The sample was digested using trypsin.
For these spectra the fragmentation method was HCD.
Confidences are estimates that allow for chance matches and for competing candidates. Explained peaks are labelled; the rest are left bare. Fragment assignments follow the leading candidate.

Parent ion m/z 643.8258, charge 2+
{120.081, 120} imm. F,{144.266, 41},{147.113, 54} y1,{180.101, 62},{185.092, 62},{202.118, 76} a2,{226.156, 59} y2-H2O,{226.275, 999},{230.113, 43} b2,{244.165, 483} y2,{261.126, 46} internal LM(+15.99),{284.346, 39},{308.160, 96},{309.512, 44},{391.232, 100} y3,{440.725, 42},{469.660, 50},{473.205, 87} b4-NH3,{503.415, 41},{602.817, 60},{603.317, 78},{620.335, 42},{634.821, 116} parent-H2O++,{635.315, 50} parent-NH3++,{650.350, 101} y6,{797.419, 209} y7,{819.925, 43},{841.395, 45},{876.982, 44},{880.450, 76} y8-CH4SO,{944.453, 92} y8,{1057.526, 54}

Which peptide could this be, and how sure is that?
#1 QTLM(+15.99)FSATFPK (confidence 0.99)

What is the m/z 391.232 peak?
Ion: y3. m/z: 391.232. Corresponds to the last 3 residues (FPK), charge 1+.

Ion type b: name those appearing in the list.
b2.

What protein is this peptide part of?
RNA helicase (CHLRE_10g427700v5, A0A2K3D9L7, Chlamydomonas reinhardtii), residues 351 to 361.

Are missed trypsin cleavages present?
Zero missed sites.